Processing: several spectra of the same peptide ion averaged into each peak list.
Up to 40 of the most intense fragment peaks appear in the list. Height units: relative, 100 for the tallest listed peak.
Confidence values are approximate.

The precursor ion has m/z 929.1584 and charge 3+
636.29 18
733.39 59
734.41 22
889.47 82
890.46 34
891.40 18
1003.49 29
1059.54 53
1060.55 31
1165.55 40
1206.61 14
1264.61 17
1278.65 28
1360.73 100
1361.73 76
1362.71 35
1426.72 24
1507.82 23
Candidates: {"IHVPGQANNAYIFPGFGLGVVMSGAIR": "very likely"}
Modified residues: none | Chemical formula: C128H197N35O33S | Monoisotopic mass: 2784.4534 Da | Matched intensity: 80% | Bond coverage: 7 of 26
Fragment assignments: 733.39 -> y7, 889.47 -> y9, 1059.54 -> y11, 1206.61 -> y12, 1360.73 -> y14, 1507.82 -> y15, 1165.55 -> b11, 1278.65 -> b12, 734.41 -> y7 iso1, 890.46 -> y9 iso1, 1060.55 -> y11 iso1, 1361.73 -> y14 iso1

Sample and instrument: Taxonomy: Zea mays. Fragmentation was carried out by HCD. Fragment masses are of low resolution, good to about 0.5 m/z.